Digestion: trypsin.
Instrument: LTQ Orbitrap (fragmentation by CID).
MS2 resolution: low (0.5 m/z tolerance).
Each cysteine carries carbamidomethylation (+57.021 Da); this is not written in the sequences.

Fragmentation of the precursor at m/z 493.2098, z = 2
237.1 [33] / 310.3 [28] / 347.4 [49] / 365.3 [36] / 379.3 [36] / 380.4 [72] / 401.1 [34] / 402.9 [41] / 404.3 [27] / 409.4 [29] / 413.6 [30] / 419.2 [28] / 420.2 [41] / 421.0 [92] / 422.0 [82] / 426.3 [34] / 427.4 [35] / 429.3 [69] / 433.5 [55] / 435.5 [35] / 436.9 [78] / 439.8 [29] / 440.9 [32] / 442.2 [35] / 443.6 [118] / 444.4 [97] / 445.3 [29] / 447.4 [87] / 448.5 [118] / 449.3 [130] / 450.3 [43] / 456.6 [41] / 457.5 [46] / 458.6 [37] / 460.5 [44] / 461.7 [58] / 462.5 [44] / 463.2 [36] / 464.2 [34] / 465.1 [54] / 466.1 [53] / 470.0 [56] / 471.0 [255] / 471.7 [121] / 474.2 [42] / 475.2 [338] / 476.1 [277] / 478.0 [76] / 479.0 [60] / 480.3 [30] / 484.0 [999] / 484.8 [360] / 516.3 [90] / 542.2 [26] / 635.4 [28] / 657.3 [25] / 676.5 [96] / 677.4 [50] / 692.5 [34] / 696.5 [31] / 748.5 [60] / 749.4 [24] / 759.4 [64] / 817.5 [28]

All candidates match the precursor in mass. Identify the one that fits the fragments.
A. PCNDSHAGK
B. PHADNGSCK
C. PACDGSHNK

C, sequence PACDGSHNK. A count of matched b and y ions gives 2 for A, 3 for B and 7 for C.

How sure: good
Fragment matches:
542.2: y5
657.3: y6
484.0: prec-H2O²⁺